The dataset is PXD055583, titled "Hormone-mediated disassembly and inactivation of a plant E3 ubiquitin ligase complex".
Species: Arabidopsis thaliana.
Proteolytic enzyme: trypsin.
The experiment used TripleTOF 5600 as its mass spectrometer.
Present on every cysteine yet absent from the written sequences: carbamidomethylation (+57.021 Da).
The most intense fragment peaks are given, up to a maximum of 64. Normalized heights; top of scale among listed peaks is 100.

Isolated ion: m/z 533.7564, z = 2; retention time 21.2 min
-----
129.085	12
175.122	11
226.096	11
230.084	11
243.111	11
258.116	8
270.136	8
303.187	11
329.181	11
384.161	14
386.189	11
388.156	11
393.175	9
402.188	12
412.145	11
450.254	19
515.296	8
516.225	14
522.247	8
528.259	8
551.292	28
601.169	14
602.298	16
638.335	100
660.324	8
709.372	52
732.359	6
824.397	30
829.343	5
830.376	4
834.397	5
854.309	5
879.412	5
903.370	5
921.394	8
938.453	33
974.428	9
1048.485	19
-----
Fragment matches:
y_1	175.122
b_3	243.111
b_5-17	412.145
y_3	450.254
y_4	551.292
y_5	638.335
y_6	709.372
y_7	824.397
y_8	938.453
ID: GANDASTFQR [99%]
PTMs: none
Elemental formula: C43H67N15O17
Monoisotopic mass: 1065.4839 Da
Intensity explained: 51%
Backbone bonds with an ion: 7 of 9
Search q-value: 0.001
Order not fixed by the main ion series: G1-A2, F8-Q9